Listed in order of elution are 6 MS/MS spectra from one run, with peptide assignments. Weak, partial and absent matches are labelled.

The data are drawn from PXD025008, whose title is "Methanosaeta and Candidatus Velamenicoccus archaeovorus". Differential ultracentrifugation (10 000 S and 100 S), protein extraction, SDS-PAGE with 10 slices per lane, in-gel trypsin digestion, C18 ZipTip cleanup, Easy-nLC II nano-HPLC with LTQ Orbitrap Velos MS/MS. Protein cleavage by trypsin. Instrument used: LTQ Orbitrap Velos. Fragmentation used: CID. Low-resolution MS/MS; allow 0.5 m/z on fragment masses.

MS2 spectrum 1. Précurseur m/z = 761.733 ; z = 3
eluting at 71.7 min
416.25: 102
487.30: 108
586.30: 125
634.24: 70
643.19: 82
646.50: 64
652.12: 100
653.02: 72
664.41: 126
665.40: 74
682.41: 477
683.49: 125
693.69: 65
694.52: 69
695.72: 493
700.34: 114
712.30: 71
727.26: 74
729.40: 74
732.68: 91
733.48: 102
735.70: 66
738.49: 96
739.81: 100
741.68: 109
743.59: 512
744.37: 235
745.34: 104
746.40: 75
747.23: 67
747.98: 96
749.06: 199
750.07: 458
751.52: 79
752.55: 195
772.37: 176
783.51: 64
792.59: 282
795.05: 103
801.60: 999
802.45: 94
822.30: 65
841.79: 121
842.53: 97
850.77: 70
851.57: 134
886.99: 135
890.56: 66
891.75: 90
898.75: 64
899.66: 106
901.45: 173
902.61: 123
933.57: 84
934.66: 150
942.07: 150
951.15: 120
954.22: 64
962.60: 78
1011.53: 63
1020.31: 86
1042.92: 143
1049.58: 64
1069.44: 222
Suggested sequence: APTITVVSPNN[Deamidated]GTEEWVAGLVK (likely, 80%); alternatively APTITVVSPN[Deamidated]NGTEEWVAGLVK (long shot, 10%)
Observed mass: 2282.177 Da
Fragment annotation under the best match:
y_4 416.25
y_5 487.30
y_6 586.30
b_7-H2O 664.41
b_7 682.41
b_7 M+1 683.49
b_8-H2O 751.52
y_7 772.37
y_15 2+ 801.60
y_8 901.45
y_8 M+1 902.61
b_18 2+ 934.66
y_18 2+ 951.15

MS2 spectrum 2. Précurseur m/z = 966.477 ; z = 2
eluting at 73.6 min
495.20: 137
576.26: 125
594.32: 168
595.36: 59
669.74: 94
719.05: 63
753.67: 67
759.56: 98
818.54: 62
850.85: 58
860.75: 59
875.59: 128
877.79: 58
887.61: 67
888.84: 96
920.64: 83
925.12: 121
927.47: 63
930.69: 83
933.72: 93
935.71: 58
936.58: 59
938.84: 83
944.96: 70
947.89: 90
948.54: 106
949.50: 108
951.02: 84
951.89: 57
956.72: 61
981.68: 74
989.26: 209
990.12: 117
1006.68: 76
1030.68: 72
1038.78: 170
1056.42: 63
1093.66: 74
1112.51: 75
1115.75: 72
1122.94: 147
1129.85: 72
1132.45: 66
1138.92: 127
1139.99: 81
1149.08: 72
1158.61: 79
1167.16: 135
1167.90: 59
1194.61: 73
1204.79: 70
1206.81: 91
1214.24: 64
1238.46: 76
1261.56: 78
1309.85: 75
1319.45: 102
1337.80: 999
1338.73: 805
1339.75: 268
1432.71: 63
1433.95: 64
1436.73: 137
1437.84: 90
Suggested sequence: TMYVVPFSMGPVGSPFSK at M+1 (very likely, 90%)
Formula: C90H135N19O24S2 | Observed mass: 1930.939 Da (M+1 peak)
Fragment annotation:
b_4 495.20
b_5-H2O 576.26
b_5 594.32
b_5 M+1 595.36
y_13 2+ 669.74
y_14 2+ 719.05
y_15-H2O 2+ 759.56
y_8 818.54
y_9 875.59
y_10 1006.68
b_9 1056.42
y_11 1093.66
y_13 1337.80
y_13 M+1 1338.73
y_14 1436.73
y_14 M+1 1437.84

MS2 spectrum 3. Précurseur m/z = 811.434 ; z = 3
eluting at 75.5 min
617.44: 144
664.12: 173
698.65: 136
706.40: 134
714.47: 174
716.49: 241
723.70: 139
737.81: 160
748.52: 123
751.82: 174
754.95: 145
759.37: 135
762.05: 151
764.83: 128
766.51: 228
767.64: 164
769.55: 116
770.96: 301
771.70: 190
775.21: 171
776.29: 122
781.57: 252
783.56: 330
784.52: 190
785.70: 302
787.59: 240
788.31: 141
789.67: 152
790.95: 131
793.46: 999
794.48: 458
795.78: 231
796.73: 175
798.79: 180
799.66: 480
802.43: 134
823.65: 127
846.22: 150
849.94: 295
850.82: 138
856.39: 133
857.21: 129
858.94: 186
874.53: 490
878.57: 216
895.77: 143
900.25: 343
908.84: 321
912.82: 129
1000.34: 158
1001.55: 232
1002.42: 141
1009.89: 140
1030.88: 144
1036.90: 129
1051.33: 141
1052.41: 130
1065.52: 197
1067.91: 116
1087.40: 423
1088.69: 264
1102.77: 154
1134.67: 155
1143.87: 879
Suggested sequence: TIAFSNPN[Deamidated]GQVTITLSAVEDLIK (toss-up, 60%); alternatively TIAFSN[Deamidated]PNGQVTITLSAVEDLIK (long shot, 5%); alternatively TIAFSNPNGQ[Deamidated]VTITLSAVEDLIK (long shot, 5%)
Observed mass: 2431.280 Da
Fragment annotation under the best match:
y_5 617.44
y_6 716.49
b_14 2+ 723.70
b_15-H2O 2+ 770.96
y_7 787.59
b_16 2+ 823.65
y_8 874.53
y_17 2+ 900.25
b_18 2+ 908.84
b_21 2+ 1087.40
y_10 1088.69
b_22 2+ 1143.87

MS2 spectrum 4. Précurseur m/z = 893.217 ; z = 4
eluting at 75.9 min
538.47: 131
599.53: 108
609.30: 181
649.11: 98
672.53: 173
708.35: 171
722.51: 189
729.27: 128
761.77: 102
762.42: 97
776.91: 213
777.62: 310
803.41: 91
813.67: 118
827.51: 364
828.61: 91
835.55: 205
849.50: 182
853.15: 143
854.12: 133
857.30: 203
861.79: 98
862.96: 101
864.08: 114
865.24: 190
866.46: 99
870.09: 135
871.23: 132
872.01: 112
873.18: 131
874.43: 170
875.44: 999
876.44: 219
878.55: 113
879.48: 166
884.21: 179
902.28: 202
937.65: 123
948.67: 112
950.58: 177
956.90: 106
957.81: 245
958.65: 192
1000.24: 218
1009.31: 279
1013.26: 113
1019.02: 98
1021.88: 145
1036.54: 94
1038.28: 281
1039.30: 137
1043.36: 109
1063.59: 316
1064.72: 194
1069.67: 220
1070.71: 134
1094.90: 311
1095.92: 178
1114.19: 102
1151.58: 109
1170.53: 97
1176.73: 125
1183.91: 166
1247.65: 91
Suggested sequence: FEAVDEVDPDIIALQFLTPIPGSPIWEEATKK at M+1 (toss-up, 60%)
Observed mass: 3568.839 Da (M+1 peak)
Fragment annotation:
y_15 2+ 827.51
y_16 2+ 884.21
b_16 2+ 902.28
y_17 2+ 957.81
b_18 2+ 1009.31
y_18 2+ 1021.88
y_21 2+ or y_10-H2O 1170.53

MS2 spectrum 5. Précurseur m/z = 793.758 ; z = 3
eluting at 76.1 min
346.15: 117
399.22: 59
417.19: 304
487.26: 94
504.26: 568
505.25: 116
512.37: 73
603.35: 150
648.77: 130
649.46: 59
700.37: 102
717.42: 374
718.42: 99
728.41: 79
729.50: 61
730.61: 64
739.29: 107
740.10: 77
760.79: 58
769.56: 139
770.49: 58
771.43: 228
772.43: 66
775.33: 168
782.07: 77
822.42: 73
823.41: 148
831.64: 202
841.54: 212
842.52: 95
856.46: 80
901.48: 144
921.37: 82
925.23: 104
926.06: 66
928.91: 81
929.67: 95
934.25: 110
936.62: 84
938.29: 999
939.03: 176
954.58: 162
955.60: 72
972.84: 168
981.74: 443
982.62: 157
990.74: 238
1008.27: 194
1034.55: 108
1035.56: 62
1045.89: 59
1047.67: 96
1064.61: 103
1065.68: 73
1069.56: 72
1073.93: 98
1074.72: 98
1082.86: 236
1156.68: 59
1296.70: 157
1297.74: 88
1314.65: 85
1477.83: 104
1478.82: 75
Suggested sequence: TLALLDTIIDSSAYLANVSAGNR at M+1 (near certain, 99%)
Formula: C103H172N28O36 | Observed mass: 2378.252 Da (M+1 peak)
Fragment annotation:
y_3 346.15
y_4 417.19
y_5-NH3 487.26
y_5 504.26
y_5 M+1 505.25
b_5 512.37
y_6 603.35
y_7-NH3 700.37
y_7 717.42
y_7 M+1 718.42
b_7 728.41
b_14-H2O 2+ 730.61
b_14 2+ 739.29
y_15 2+ 769.56
y_8-NH3 771.43
y_8-NH3 M+1 772.43
b_16-H2O 2+ 822.42
b_16 2+ 831.64
b_8 841.54
b_8 M+1 842.52
y_9 901.48
y_18 2+ 934.25
b_9-H2O 936.62
b_18 2+ 938.29
b_9 954.58
b_9 M+1 955.60
b_19 2+ 981.74
y_19 2+ 990.74
b_20-H2O 2+ 1008.27
y_10 1064.61
y_10 M+1 1065.68
b_10 1069.56
y_21 2+ 1082.86
b_11 1156.68
b_13-H2O 1296.70
b_13-H2O M+1 1297.74
b_13 1314.65
b_14 1477.83
b_14 M+1 1478.82

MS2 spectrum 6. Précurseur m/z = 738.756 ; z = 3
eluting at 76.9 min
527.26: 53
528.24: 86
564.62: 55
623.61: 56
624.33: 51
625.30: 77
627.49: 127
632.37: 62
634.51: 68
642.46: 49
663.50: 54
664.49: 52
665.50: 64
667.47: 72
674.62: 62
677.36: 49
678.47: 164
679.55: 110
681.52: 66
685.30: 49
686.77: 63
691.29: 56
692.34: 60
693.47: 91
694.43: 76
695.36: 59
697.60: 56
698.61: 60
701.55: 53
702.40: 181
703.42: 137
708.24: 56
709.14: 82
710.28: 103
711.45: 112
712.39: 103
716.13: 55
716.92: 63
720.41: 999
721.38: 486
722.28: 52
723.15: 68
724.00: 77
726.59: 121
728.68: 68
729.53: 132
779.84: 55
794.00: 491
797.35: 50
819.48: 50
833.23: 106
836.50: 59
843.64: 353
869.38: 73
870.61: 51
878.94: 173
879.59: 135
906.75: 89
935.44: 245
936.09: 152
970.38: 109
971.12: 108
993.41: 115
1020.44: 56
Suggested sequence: DDILAVPLISDDIIGYIIVR at M+1 (very likely, 90%)
Formula: C102H169N23O31 | Observed mass: 2213.246 Da (M+1 peak)
Fragment annotation:
b_5 528.24
b_6 627.49
y_5 663.50
y_6-H2O 702.40
y_6 720.41
y_6 M+1 721.38
y_14 2+ 794.00
y_15 2+ 843.64
y_16 2+ 878.94
y_17 2+ 935.44
b_18 2+ 970.38